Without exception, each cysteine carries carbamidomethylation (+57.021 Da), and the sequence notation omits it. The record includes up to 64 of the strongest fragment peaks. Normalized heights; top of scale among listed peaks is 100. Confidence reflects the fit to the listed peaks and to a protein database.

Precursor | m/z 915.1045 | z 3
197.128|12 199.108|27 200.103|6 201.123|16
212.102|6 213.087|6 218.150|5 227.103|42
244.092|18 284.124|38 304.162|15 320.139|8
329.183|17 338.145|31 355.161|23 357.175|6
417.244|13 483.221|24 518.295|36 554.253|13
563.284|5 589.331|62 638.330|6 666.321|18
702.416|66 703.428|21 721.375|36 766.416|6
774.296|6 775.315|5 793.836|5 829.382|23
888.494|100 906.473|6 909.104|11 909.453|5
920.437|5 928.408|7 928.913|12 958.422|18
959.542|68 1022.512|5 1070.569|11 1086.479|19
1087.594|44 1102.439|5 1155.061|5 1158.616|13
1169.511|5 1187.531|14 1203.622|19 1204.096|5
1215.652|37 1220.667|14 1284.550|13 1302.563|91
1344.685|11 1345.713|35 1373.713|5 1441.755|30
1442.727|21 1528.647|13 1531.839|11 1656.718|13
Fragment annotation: 199.108 (PE-CO internal); 200.103 (AQ internal); 201.123 (b2); 213.087 (DP internal); 227.103 (PE internal); 284.124 (PEG internal); 304.162 (y2); 329.183 (b3); 338.145 (EAH internal); 355.161 (PEGA internal); 417.244 (y3); 483.221 (PEGAQ internal); 518.295 (y4); 589.331 (y5); 638.330 (a6); 666.321 (b6); 702.416 (y6); 721.375 (y13++); 829.382 (b7); 888.494 (y7); 909.104 (parent-H2O+++); 928.408 (b17++); 928.913 (b17++ iso1); 958.422 (b8); 959.542 (y8); 1070.569 (y9-NH3); 1086.479 (b9); 1087.594 (y9); 1158.616 (y10); 1169.511 (b10-H2O); 1187.531 (b10); 1215.652 (y11); 1284.550 (b11-H2O); 1302.563 (b11); 1344.685 (y12); 1441.755 (y13); 1528.647 (b13); 1656.718 (b15)
Call: SIQEAHYEQTDPEGAQAWLATIER
ID confidence: firm, 99%
Explained intensity: 80%
Bond coverage: 19 of 23
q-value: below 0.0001
Source protein: Methyltransferase (MXAN_0682, Q1DEH3)
Organism: Myxococcus xanthus
Precursor neutral mass: 2742.292 Da

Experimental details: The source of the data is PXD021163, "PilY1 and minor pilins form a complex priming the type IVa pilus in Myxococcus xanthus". Sample origin: Myxococcus xanthus DK 1622. Recorded for this sample: strain: DK1622 derivative. Protease for the digest: trypsin. Spectrometer: Q Exactive.